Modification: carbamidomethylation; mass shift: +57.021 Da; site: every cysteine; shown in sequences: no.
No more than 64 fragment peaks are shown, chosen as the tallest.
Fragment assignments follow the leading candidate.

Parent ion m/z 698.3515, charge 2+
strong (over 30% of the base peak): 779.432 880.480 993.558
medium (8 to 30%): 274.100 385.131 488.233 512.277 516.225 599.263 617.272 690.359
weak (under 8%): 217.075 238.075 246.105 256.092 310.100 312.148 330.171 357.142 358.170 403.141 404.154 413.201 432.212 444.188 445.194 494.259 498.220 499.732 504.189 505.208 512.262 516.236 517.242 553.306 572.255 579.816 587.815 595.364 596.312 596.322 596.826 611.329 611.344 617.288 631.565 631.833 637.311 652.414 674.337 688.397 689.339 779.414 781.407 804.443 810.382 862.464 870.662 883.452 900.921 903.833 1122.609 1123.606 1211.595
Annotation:
| m/z | ion |
|---|---|
| 512.28 | y4 |
| 611.34 | y5 |
| 779.43 | y7 |
| 880.48 | y8 |
| 993.56 | y9 |
| 1122.61 | y10 |
| 274.10 | b3 |
| 403.14 | b4 |
| 516.23 | b5 |
| 617.27 | b6 |
| 494.26 | y4-H2O |
| 862.46 | y8-H2O |
| 596.31 | y11-H2O++ |
| 631.83 | y12-H2O++ |
| 256.09 | b3-H2O |
| 385.13 | b4-H2O |
| 498.22 | b5-H2O |
| 599.26 | b6-H2O |
| 246.11 | a3 |
| 488.23 | a5 |
| 689.34 | p-H2O++ |
| 1123.61 | y10 iso1 |
Putative peptide: DASELTPAVTTYK
Probability correct: 99%
PTMs: none
Elemental formula: C61H98N14O23
Intensity explained: 67%
Protein match: Immunoglobulin G-binding protein G (spg, P06654)
Location: 288-300
Species: Streptococcus sp.
Observed mass: 1394.688 Da
Residues whose order the peaks leave open: D1-S3, P7-A8, T10-K13

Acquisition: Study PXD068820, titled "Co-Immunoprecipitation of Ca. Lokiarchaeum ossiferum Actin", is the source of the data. The sample under study is from Candidatus Lokiarchaeum ossiferum. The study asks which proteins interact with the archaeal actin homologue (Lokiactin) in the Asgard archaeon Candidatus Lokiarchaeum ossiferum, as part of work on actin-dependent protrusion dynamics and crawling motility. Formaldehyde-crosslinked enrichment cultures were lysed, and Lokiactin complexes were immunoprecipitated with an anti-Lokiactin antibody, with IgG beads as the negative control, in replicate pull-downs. Sample details: material: formaldehyde-crosslinked cell lysate; treatment: IgG beads (control); extract: immunoprecipitation, on-bead digest. Peptides were produced with trypsin as the protease. The data come from timsTOF HT.